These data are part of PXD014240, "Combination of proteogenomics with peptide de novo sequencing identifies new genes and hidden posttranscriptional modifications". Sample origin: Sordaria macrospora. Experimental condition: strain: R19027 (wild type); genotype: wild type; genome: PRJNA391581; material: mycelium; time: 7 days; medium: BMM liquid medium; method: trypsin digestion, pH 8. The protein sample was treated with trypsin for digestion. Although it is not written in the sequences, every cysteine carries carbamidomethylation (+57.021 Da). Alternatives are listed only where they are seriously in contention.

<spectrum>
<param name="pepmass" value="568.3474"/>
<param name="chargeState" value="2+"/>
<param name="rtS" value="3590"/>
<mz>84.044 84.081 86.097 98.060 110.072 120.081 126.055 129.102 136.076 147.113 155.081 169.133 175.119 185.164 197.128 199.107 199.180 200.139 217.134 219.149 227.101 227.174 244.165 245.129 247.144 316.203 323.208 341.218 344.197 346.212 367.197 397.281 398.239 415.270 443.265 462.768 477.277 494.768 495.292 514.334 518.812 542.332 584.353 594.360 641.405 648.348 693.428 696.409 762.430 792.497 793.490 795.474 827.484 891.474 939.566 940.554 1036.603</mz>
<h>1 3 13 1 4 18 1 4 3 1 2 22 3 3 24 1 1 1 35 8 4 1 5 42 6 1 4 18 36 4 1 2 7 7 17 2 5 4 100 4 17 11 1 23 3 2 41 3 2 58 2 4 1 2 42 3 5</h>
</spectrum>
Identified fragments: 147.113 [y1 +K] | 244.165 [y2 +P] | 341.218 [y3 +P] | 398.239 [y4 +G] | 495.292 [y5 +P] | 594.360 [y6 +V] | 693.428 [y7 +V] | 792.497 [y8 +V] | 939.566 [y9 +F] | 518.812 [y10++ +P] | 197.128 [b2 +VP] | 344.197 [b3 +F] | 443.265 [b4 +V] | 542.332 [b5 +V] | 641.405 [b6 +V] | 795.474 [b8 +PG] | 129.102 [y1-H2O] | 323.208 [y3-H2O] | 169.133 [a2] | 316.203 [a3] | 415.270 [a4] | 155.081 [PG internal] | 217.134 [PF-CO internal] | 219.149 [FV-CO internal] | 245.129 [PF internal] | 247.144 [FV internal] | 346.212 [FVV internal] | 84.081 [imm. K-NH3] | 120.081 [imm. F]
First choice: VPFVVVPGPPK
Certainty: 99%
Modifications: none
Error: +0.1 ppm
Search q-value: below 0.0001
Protein's organism: Sordaria macrospora
Measured neutral mass: 1134.680 Da